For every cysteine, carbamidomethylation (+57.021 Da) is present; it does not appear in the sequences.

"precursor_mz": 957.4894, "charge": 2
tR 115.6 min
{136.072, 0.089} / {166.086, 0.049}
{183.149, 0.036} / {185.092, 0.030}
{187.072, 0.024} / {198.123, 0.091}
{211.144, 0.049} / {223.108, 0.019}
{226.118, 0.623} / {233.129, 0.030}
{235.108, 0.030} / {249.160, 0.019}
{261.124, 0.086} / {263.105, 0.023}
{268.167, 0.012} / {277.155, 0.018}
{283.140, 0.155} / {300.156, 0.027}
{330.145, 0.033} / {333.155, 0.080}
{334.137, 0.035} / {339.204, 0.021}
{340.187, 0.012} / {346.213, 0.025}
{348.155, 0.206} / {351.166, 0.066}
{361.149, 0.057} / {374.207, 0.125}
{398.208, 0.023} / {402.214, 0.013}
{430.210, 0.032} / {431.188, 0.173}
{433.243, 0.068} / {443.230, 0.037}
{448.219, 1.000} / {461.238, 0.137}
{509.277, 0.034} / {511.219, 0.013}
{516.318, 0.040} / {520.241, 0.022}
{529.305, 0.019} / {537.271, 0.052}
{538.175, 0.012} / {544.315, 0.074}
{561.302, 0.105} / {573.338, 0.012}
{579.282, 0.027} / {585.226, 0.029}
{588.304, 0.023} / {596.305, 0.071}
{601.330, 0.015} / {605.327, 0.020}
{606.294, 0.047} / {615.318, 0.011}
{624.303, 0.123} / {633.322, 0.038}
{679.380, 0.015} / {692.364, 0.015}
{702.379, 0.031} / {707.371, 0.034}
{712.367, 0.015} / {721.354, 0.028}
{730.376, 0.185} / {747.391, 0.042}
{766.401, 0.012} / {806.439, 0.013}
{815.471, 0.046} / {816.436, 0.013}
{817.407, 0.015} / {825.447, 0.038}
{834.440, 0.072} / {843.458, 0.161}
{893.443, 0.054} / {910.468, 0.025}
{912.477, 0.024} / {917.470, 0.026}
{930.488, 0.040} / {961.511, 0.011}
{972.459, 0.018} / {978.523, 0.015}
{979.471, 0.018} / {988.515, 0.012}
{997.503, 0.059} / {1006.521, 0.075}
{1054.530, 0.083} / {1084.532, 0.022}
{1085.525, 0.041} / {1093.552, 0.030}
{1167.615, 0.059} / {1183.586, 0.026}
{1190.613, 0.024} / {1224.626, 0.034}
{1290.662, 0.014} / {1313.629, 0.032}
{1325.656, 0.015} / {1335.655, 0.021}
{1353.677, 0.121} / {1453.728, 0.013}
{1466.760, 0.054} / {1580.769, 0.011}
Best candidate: SPYIYPLYGLGELPQGF
Probability correct: 0.99
Not ruled out: nothing close
Formula: C94H132N18O25; Calculated mass: 1912.9611 Da; Share of listed intensity explained: 72%; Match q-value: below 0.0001; Source protein: Rab GDP dissociation inhibitor (SMACR_01701, A0A8S9A132); Residues: 234-250; Species: Sordaria macrospora; Neutral mass: 1912.964 Da; Termini: one end was not made by the enzyme
Peak labels: 166.086 (y1) | 183.149 (PL-28 internal) | 185.092 (b2) | 187.072 (GE internal) | 198.123 (PQ-28 internal) | 211.144 (PL internal) | 223.108 (y2) | 226.118 (PQ internal) | 233.129 (PY-28 internal) | 249.160 (YI-28 internal) | 261.124 (PY internal) | 277.155 (YI internal) | 283.140 (PQG internal) | 300.156 (LGE internal) | 330.145 (b3-18) | 333.155 (y3-18) | 334.137 (y3-17) | 339.204 (LPQ internal) | 340.187 (ELP internal) | 348.155 (b3) | 351.166 (y3) | 374.207 (PYI internal) | 430.210 (y4-18) | 431.188 (y4-17) | 433.243 (a4) | 443.230 (b4-18) | 448.219 (y4) | 461.238 (b4) | 537.271 (PYIY internal) | 544.315 (PLYGL internal) | 561.302 (y5) | 596.305 (a5) | 601.330 (PLYGLG internal) | 606.294 (b5-18) | 624.303 (b5) | 721.354 (b6) | 806.439 (a7) | 816.436 (b7-18) | 834.440 (b7) | 917.470 (y9) | 997.503 (b8) | 1054.530 (b9) | 1167.615 (b10) | 1224.626 (b11) | 1290.662 (y12) | 1335.655 (b12-18) | 1353.677 (b12) | 1453.728 (y13) | 1466.760 (b13)

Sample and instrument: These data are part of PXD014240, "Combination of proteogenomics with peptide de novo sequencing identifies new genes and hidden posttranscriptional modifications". The origin of the sample is Sordaria macrospora. Cleaved with trypsin.